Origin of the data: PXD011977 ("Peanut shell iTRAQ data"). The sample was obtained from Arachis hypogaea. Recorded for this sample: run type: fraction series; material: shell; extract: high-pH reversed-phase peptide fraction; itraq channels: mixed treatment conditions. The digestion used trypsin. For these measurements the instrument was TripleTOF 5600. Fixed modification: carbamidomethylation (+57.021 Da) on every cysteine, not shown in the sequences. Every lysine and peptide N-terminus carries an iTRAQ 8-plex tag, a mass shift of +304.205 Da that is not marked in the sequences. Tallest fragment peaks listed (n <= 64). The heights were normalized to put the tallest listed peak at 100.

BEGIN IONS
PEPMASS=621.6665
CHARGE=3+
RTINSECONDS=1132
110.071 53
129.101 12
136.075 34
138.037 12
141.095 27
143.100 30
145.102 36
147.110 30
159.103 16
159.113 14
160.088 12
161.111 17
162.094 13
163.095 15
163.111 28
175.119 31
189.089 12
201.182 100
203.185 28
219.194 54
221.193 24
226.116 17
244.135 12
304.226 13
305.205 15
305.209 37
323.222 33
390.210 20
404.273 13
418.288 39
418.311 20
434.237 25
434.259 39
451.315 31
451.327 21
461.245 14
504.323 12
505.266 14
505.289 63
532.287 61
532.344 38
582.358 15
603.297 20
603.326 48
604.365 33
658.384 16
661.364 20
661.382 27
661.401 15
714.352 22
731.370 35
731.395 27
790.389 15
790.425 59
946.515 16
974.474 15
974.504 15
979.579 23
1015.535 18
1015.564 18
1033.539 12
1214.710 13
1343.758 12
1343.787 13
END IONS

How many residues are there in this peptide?
Residue count: 15.

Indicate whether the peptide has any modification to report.
None.

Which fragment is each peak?
y1 at 175.119; y3 at 390.210; y4 at 461.245; y5 at 532.287; b2 at 532.344; y6 at 603.326; b3 at 661.382; y7-NH3 at 714.352; y7 at 731.370; b4 at 790.425; b6 at 946.515; y10 at 974.504; b7-H2O at 1015.535; b7 at 1033.539

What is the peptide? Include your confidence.
LNEEVGSVQAAASQR (confidence 0.99)